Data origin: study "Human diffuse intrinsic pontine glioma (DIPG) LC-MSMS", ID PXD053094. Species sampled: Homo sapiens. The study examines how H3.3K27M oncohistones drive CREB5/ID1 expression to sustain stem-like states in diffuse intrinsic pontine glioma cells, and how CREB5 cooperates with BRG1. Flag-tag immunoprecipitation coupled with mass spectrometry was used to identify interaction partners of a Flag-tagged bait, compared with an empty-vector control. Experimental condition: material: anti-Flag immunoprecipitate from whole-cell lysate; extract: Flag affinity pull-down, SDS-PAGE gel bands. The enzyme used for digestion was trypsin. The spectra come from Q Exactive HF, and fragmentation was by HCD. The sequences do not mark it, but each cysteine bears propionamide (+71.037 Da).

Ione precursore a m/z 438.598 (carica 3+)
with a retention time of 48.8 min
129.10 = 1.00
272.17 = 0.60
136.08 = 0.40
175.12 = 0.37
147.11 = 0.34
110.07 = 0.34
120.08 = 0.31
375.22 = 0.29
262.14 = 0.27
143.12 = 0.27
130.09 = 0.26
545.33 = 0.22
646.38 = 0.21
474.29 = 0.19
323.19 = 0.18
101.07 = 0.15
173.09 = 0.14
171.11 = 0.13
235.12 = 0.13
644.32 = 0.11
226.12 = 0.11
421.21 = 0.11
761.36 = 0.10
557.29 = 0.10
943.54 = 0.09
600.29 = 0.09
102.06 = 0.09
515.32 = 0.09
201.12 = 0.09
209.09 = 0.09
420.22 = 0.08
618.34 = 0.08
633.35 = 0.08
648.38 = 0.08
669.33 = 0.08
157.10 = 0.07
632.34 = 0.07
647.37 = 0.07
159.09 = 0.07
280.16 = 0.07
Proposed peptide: NKKPSLTAVIDK [very strong]
Formula: C58H104N16O18; Monoisotopic mass: 1312.7715 Da; Backbone bonds with an ion: 7 of 11; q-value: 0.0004; Protein: Mediator of RNA polymerase II transcription subunit 1 (MED1, Q15648); Position in protein: 1298-1309
Ions assigned:
129.10,y1-H2O
130.09,y1-NH3
147.11,y1
226.12,b2-NH3
262.14,y2
375.22,y3
474.29,y4
545.33,y5
646.38,y6
943.54,y9